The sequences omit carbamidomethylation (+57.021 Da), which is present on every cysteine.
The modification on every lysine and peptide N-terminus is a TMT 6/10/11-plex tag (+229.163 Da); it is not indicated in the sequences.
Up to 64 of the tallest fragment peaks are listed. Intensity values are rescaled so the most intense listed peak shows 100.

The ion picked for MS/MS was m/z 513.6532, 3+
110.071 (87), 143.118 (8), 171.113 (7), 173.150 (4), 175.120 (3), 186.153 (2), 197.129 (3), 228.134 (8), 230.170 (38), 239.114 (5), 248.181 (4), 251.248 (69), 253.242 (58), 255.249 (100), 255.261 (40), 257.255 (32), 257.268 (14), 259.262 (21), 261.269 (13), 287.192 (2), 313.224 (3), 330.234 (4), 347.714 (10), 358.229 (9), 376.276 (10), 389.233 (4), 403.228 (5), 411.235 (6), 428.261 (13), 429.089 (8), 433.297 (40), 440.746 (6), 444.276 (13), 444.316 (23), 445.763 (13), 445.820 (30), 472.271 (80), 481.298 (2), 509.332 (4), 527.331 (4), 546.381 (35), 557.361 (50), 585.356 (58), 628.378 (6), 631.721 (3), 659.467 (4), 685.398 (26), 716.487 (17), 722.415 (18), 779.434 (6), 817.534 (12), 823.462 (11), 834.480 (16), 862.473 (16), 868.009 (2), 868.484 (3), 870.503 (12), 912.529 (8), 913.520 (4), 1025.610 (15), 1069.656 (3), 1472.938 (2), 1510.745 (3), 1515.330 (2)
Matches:
1) GANIHTGIIGK 0.99
Monoisotopic mass: 1537.9346 Da; Matched intensity: 45%; Bond coverage: 10 of 10; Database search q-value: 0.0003; Residues the ladder does not order: none
Matched peaks: 376.276 y1 +K, 433.297 y2 +G, 546.381 y3 +I, 659.467 y4 +I, 330.234 y4(2+), 716.487 y5 +G, 817.534 y6 +T, 287.192 b1 +G, 358.229 b2 +A, 472.271 b3 +N, 585.356 b4 +I, 722.415 b5 +H, 823.462 b6 +T, 440.746 b7(2+) +G, 403.228 b6-H2O(2+), 862.473 b7-H2O, 444.276 a3, 557.361 a4, 110.071 Imm-H, 230.170 intact tag

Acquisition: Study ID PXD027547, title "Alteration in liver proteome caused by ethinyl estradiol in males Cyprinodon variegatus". The sample was sourced from Cyprinodon variegatus. Conditions of this sample: run type: fraction series; material: liver; sex: male; TMT mix: 5 ethinyl estradiol 100 ng/L pools and 5 solvent control (DMSO) pools; time: 7 days exposure. The digesting enzyme was trypsin. Spectrometer: LTQ Orbitrap Elite.